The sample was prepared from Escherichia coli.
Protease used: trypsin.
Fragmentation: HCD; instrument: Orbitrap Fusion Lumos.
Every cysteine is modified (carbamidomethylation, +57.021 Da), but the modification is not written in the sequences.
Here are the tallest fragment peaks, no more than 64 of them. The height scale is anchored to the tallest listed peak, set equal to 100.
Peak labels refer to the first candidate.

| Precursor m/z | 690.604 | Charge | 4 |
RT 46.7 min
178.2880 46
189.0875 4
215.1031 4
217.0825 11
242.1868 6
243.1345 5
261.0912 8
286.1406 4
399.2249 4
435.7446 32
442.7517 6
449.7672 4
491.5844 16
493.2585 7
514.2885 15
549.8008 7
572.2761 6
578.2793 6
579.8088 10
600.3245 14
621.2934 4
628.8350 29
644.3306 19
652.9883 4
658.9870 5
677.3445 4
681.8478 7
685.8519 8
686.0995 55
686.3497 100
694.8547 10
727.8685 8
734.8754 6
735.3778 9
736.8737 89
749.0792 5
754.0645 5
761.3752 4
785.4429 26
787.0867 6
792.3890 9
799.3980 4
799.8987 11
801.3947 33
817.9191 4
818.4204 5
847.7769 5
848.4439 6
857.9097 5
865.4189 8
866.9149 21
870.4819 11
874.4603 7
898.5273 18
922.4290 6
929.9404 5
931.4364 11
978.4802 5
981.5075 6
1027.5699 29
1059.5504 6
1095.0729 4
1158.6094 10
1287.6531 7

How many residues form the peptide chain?
24 residues long.

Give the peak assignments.
- 870.4819: y7
- 435.7446: y7^2
- 493.2585: y8^2 +D
- 549.8008: y9^2 +I
- 600.3245: y10^2 +T
- 628.8350: y11^2 +G
- 686.3497: y12^2 +N(+0.98)
- 736.8737: y13^2 +T
- 491.5844: y13^3
- 801.3947: y14^2 +E
- 866.9149: y15^2 +M
- 578.2793: y15^3
- 931.4364: y16^2 +E
- 621.2934: y16^3
- 658.9870: y17^3 +I
- 848.4439: y22^3
- 217.0825: b2 +TD
- 785.4429: b7
- 898.5273: b8 +I
- 449.7672: b8^2
- 1027.5699: b9 +E
- 514.2885: b9^2
- 1158.6094: b10 +M
- 579.8088: b10^2
- 1287.6531: b11 +E
- 644.3306: b11^2
- 694.8547: b12^2 +T
- 677.3445: y12-H2O^2
- 727.8685: y13-H2O^2
- 792.3890: y14-H2O^2
- 857.9097: y15-H2O^2
- 922.4290: y16-H2O^2
- 685.8519: b12-H2O^2
- 189.0875: a2
- 686.0995: parent-H2O^4
- 242.1868: int KL
- 243.1345: int IE
- 261.0912: int EM

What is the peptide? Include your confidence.
* TDLDKLVIEMETN(+0.98)GTIDPEEAIRR - 99%

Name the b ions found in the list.
b2, b7, b8, b9, b10, b11 and b12.